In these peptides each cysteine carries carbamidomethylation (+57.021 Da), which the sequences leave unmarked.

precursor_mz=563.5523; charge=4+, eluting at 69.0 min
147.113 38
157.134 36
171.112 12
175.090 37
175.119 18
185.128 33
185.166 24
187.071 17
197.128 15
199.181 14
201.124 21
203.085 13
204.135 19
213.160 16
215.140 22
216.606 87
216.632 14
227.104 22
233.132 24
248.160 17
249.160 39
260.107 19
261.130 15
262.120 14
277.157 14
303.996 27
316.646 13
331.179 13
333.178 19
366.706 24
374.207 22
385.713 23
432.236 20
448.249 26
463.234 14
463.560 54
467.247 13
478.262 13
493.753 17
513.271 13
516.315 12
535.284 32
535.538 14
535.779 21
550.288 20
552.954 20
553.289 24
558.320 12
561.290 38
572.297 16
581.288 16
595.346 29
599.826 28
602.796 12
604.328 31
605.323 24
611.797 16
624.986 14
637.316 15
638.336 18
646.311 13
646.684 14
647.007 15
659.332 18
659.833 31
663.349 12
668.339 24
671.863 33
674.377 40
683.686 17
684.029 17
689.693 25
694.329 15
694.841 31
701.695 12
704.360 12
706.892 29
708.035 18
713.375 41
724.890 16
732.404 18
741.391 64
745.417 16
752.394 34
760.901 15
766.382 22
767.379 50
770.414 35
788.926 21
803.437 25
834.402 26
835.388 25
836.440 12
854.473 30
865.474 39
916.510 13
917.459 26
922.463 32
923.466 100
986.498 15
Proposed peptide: LAEQHRQIEETLAHFSLTK (prob. 99%)
Modified residues: none
Molecular formula: C99H159N29O31
Intensity explained: 23%
Bond coverage: 12 of 18
Peak assignments:
147.11  y1
157.13  a2
185.13  b2
248.16  y2
366.71  y6++
432.24  b7++
535.28  y18++++
535.54  y18++++ isotope
550.29  internal QHRQ
552.95  b14+++
553.29  b9++
595.35  y5
638.34  y11++
646.68  y16+++
659.33  b11-H2O++
659.83  b11-NH3++
668.34  b11++
689.69  y17+++
713.38  y18+++
724.89  b12++
732.40  y6
803.44  y7
916.51  y8

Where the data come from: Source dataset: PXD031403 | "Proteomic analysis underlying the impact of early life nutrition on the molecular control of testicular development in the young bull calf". organism=Bos taurus. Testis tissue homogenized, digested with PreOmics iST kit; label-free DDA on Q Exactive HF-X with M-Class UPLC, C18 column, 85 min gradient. Sample details: material: testes parenchyma. Proteins were digested with trypsin. Fragmentation was carried out by HCD.